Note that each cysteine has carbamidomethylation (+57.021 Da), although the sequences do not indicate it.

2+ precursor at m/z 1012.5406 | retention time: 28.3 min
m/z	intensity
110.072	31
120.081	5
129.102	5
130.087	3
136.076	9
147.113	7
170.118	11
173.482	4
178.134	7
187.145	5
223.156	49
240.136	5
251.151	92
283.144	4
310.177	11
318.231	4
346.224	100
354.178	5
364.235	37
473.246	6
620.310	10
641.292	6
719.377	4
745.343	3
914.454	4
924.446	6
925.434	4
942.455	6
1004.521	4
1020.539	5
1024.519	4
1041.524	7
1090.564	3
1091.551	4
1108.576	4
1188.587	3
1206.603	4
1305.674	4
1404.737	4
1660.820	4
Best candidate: HLIPAANTGESK(hib)VFYYK
Assignment confidence: strong
Elemental formula: C95H142N22O27; Theoretical neutral mass: 2023.0415 Da; Protein match: 14-3-3 protein epsilon (Ywhae, P62259); Protein positions: 107-123; Measured neutral mass: 2023.067 Da; Stretches of unproven order: H1-L2, P4-T8, G9-E10
Peak assignments: 147.11 -> y(1)+; 310.18 -> y(2)+; 473.25 -> y(3)+; 620.31 -> y(4)+; 719.38 -> y(5)+; 1020.54 -> y(7)+; 1206.60 -> y(9)+; 1660.82 -> y(14)+; 251.15 -> b(2)+; 364.24 -> b(3)+; 1004.52 -> b(10)+; 1091.55 -> b(11)+; 1305.67 -> b(12)+; 1404.74 -> b(13)+; 129.10 -> y(1)-H2O+; 130.09 -> y(1)-NH3+; 1188.59 -> y(9)-H2O+; 346.22 -> b(3)-H2O+; 223.16 -> a(2)+; 240.14 -> int. PAA; 354.18 -> int. PAAN; 110.07 -> Imm-H; 120.08 -> Imm-F; 136.08 -> Imm-Y

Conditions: Sample species: Mus musculus. The study examines how lactate accumulating during the ischemia stage of ischemic stroke affects brain injury through protein lysine lactylation. Label-free proteome and lactylproteome profiling compared mouse ischemic cortex from sham mice, mice after 6 h ischemia, and mice after 1.5 h ischemia plus 24 h reperfusion, with three replicates per group. Protein cleavage by trypsin. Mass spectrometer: Q Exactive Plus. Fragmentation method: HCD.